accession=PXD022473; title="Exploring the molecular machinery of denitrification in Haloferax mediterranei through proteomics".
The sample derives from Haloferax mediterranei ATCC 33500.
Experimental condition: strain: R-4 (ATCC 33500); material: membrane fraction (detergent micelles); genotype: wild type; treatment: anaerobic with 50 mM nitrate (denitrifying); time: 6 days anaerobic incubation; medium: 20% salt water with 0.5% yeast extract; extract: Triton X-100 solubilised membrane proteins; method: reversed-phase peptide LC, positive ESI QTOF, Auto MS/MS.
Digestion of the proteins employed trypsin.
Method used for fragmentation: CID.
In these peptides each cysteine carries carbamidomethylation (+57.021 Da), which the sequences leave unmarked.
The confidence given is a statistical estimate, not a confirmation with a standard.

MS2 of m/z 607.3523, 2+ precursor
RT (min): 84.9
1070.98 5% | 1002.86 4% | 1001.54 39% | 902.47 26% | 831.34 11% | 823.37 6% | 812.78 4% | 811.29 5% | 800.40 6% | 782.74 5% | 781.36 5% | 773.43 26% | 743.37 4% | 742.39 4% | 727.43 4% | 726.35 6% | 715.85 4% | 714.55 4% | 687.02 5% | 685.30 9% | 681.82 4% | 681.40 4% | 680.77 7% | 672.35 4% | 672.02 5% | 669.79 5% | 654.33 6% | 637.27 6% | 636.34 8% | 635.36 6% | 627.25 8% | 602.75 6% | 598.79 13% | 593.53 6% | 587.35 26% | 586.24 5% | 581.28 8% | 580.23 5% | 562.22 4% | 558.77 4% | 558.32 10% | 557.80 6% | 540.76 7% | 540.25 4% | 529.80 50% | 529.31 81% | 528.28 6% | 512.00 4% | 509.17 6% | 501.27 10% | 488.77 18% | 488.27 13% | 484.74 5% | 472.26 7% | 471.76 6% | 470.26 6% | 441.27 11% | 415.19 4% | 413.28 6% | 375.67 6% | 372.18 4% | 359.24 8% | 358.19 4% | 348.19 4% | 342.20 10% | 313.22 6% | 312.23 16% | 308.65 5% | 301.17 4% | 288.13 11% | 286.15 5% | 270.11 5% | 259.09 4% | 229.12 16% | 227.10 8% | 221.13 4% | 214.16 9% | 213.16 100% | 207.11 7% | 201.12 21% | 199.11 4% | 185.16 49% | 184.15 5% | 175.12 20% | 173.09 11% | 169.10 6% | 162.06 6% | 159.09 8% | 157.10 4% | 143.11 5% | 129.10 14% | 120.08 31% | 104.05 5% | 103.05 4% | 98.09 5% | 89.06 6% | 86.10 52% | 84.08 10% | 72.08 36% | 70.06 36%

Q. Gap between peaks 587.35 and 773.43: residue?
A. That is a gap of 186.08, so it matches tryptophan (W) (residue mass 186.08).

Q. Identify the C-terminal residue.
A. Arginine [R].

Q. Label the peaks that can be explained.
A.
- y1, 175.12
- y3, 359.24
- y5, 587.35
- y6, 773.43
- y7, 902.47
- y8, 1001.54
- y8(2+), 501.27
- b2, 213.16
- b3, 312.23
- b4, 441.27
- y4-H2O, 470.26
- a2, 185.16
- internal LVE, 342.20
- internal LVEW, 528.28
- imm V, 72.08
- imm L/I, 86.10
- imm W, 159.09

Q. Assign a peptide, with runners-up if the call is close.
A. VLVEWVEAIR, probability 99%

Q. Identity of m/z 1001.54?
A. m/z 1001.54, ion y8, the last 8 residues (VEWVEAIR), charge 1+.

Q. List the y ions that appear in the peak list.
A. y1, y3, y5, y6, y7 and y8.